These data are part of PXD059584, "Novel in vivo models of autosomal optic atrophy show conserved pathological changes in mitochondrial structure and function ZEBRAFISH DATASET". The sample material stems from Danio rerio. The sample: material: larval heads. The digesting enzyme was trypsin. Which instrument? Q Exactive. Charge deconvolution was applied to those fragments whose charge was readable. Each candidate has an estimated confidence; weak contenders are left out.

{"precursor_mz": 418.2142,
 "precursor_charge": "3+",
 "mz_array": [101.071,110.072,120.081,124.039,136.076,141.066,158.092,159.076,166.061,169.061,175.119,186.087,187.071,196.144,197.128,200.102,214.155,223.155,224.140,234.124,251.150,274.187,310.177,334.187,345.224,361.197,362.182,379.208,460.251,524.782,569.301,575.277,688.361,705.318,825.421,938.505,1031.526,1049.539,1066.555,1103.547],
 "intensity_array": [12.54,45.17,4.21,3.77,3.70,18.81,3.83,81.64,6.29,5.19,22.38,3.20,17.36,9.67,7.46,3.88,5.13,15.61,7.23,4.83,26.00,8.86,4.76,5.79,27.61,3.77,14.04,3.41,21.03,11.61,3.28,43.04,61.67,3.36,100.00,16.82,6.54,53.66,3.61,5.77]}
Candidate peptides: {"DAQLHLDDAVR": "99%"}
Modifications: none | Calculated monoisotopic mass: 1251.6208 Da | Precursor error: +0.0 ppm | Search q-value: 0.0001 | Measured neutral mass: 1251.621 Da
Ion assignments: 825.421: y7; 159.076: a2; 688.361: y6; 1049.539: y9-NH3; 110.072: immonium H; 575.277: y5; 345.224: y3; 251.150: LH internal; 175.119: y1; 460.251: y4; 187.071: b2; 938.505: y8; 223.155: LH-CO internal; 101.071: immonium Q; 524.782: y9-H2O(2+); 274.187: y2; 169.061: b2-H2O; 200.102: AQ internal; 158.092: y1-NH3; 1066.555: y9; 379.208: QLH internal; 569.301: y10(2+)